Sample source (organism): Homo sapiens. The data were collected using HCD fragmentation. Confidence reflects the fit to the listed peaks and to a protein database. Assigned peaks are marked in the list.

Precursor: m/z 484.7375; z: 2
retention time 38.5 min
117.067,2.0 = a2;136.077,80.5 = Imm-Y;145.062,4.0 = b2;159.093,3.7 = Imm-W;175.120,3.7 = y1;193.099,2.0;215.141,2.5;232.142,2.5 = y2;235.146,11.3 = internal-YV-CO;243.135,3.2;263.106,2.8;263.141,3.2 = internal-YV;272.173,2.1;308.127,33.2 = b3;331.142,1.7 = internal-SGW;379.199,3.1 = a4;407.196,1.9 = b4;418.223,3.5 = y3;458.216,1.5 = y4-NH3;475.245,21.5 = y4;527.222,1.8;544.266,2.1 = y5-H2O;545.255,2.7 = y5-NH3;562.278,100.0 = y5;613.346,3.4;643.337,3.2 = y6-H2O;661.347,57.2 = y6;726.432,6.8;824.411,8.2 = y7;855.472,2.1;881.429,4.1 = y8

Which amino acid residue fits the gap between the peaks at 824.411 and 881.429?
For a gap of 57.018, the match is glycine (G), with residue mass 57.021.

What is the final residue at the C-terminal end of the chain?
Arginine, R.

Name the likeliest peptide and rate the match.
- SGYVSGWGR, 0.99

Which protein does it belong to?
Coagulation factor IX (F9, P00740), residues 350 to 358.

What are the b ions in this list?
b2, b3 and b4.

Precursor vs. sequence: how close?
The expected m/z is 484.7329, making the error +9.6 ppm.

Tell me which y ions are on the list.
y1, y2, y3, y4, y5, y6, y7 and y8.